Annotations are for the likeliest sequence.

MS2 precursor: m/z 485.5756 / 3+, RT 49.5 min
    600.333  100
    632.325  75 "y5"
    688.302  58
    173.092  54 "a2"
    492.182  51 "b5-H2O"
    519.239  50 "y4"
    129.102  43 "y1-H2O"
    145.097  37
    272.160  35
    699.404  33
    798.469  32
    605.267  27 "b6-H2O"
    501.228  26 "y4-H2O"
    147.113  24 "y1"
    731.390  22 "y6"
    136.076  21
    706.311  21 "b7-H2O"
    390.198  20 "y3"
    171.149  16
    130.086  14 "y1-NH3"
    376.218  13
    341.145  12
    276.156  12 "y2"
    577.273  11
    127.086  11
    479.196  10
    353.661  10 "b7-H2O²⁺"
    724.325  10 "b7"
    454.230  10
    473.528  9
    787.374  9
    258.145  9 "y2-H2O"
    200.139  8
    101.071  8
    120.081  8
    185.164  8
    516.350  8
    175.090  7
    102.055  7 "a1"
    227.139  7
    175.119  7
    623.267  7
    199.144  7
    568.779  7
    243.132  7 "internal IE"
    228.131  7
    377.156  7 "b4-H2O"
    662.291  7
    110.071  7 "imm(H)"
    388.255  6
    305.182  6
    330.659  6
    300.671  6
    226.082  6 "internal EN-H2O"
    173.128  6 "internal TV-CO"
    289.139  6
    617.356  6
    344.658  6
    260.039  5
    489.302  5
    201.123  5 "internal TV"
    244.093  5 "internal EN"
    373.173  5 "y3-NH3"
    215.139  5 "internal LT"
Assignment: EAGHDLTVIENEK (0.99)
Mods: none
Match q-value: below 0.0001
Protein match: YfkM (BATR1942_01500, A0ABM5LTU7)
Location: 27-39
Order not shown by the fragments: E1-T7
Probable second peptide in the scan: TAVVPDQIK (2+), giving 272.160: b3; 388.255: y3; 600.333: y5; 699.404: y6; 798.469: y7

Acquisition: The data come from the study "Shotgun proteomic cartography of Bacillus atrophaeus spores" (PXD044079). The sample under study is from Bacillus atrophaeus ATCC 9372. The sample: strain: ATCC 9372; material: spores; extract: SDS-PAGE single band, trypsin digest. The protease here was trypsin. The peptides were measured on Q Exactive HF.